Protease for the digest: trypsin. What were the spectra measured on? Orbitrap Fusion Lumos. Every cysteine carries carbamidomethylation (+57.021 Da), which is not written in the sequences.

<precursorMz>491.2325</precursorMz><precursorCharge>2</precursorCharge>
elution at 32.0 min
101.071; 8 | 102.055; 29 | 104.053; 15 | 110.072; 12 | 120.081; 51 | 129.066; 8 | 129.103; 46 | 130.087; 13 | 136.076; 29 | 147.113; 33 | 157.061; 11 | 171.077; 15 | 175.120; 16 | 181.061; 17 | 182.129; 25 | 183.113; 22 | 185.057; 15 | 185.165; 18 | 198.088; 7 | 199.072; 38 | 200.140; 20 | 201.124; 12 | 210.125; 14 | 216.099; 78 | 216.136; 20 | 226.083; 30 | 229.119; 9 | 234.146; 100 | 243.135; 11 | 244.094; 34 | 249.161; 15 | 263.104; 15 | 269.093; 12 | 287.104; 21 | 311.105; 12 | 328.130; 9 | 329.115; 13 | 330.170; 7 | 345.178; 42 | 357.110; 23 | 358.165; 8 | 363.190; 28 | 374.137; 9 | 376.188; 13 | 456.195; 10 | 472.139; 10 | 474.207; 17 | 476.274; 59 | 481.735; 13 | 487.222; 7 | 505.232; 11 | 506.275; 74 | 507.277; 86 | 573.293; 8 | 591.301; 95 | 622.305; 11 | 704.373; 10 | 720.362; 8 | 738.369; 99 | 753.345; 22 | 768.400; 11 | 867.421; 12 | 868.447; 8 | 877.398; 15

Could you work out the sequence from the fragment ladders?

The precursor at m/z 491.2325, charge 2+, has a neutral mass of 980.450 Da.

The y-ion series, read from the C-terminus, with a start of 19.018 (water plus a proton):
y1 147.113: +128.095 = K
y2 234.146: +87.033 = S
y3 363.190: +129.044 = E
y4 476.274: +113.084 = L/I
y5 591.301: +115.027 = D
y6 738.369: +147.068 = F
y7 867.421: +129.052 = E
Whole peptide (MH+) minus the last y ion: 114.04 = N

The assignment is NEFDLESK, and calculation gives its mass as 980.445 Da. The mass differences alone cannot distinguish L from I.

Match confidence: very high, 99%
Fragment ions: 147.113 -> y1, 234.146 -> y2, 363.190 -> y3, 476.274 -> y4, 591.301 -> y5, 738.369 -> y6, 867.421 -> y7, 244.094 -> b2, 129.103 -> y1-H2O, 130.087 -> y1-NH3, 216.136 -> y2-H2O, 345.178 -> y3-H2O, 573.293 -> y5-H2O, 720.362 -> y6-H2O, 226.083 -> b2-H2O, 374.137 -> b3-NH3, 216.099 -> a2, 201.124 -> int. DL-CO, 229.119 -> int. DL, 243.135 -> int. LE, 263.104 -> int. FD, 330.170 -> int. LES, 358.165 -> int. DLE, 376.188 -> int. FDL, 505.232 -> int. EFDL, 102.055 -> imm(E), 120.081 -> imm(F)